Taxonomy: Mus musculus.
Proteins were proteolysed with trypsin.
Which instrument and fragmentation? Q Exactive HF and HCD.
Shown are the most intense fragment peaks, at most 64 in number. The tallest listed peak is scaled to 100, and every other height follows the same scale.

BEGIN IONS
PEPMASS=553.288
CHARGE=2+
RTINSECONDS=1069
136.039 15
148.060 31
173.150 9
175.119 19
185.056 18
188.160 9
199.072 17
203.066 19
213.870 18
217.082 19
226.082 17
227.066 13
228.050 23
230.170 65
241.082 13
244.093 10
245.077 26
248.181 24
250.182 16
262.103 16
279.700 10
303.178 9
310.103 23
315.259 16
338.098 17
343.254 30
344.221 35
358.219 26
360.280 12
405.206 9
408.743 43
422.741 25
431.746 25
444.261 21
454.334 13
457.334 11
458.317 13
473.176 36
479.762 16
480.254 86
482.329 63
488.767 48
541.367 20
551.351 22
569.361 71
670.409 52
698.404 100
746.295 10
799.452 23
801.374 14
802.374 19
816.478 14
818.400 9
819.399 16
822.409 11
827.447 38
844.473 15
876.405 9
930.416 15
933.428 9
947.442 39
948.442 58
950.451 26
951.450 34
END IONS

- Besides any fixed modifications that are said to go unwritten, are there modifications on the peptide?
  Yes (a TMT 6/10/11-plex tag on the N-terminus).

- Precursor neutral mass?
  1104.561 Da, the result of (m/z minus 1.00728) times 2.

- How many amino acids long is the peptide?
  Peptide length = 7 residues.

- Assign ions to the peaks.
  148.06 y1; 230.17 whole tag; 244.09 y2-H2O; 245.08 y2-NH3; 262.10 y2; 315.26 a1; 343.25 b1; 358.22 b4(2+); 422.74 b5(2+); 479.76 b6(2+); 482.33 b2-NH3; 569.36 b3-NH3; 698.40 b4-NH3; 746.30 y6-NH3; 816.48 a5; 827.45 b5-NH3; 844.47 b5

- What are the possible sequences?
  [+229.1629]-LRSEENE, 0.98

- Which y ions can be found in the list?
  y1 and y2.

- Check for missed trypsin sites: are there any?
  1 missed: after R2.